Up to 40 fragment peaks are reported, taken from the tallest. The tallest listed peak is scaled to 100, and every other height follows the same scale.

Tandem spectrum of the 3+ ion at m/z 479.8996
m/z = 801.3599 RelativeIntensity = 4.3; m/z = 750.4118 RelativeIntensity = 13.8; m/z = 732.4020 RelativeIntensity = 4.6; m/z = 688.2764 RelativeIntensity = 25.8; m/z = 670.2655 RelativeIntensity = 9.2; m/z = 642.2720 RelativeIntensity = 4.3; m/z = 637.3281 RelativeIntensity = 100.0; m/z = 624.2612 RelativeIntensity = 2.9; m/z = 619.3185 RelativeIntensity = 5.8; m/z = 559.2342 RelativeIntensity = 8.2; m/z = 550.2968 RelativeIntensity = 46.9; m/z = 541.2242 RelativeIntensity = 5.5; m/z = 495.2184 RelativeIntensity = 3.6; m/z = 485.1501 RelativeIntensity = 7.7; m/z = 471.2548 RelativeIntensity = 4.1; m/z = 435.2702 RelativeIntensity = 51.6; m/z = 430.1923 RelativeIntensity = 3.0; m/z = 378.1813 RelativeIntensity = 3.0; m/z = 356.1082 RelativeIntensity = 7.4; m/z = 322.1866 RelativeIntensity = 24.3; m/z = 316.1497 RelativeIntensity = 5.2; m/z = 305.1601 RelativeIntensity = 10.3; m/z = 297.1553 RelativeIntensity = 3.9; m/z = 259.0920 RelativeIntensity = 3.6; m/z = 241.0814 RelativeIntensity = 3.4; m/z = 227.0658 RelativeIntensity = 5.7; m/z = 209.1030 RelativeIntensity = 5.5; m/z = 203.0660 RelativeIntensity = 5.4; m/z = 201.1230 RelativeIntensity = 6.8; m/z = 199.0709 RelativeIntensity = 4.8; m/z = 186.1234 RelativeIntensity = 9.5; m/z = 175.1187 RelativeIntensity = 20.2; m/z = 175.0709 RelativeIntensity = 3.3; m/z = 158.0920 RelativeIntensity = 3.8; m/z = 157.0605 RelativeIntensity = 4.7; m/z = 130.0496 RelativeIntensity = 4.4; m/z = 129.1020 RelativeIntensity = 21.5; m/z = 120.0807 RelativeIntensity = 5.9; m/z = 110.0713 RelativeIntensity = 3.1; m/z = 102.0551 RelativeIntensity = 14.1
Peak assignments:
102.0551: immonium E
120.0807: immonium F
158.0920: y1-NH3
175.0709: int. SD-CO
175.1187: y1
186.1234: b2
201.1230: int. LS
203.0660: int. SD
241.0814: int. EE-H2O
259.0920: int. EE
305.1601: y2-NH3
316.1497: int. LSD
322.1866: y2
430.1923: b4
435.2702: y3
541.2242: b5-H2O
550.2968: y4
559.2342: b5
619.3185: y5-H2O
637.3281: y5
670.2655: b6-H2O
688.2764: b6
732.4020: y6-H2O
750.4118: y6
801.3599: b7
Likeliest peptide: GKS[Formyl]EEELSDLFR (confidence 75%); [Formyl]-GKSEEELSDLFR (confidence 10%)
Source protein: Troponin C, slow skeletal and cardiac muscles (TNNC1, P63316)
Residues: 91-102
Protein's organism: Homo sapiens
Precursor neutral mass: 1436.677 Da

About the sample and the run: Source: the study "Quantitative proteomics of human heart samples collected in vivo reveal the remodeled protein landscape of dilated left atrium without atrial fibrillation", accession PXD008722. The sample analysed here came from Homo sapiens. Conditions of this sample: material: right atrium biopsy; clinical group: mitral valve regurgitation; fraction: 12. The digest was prepared with trypsin. Fragmentation by HCD; spectra measured on Q Exactive.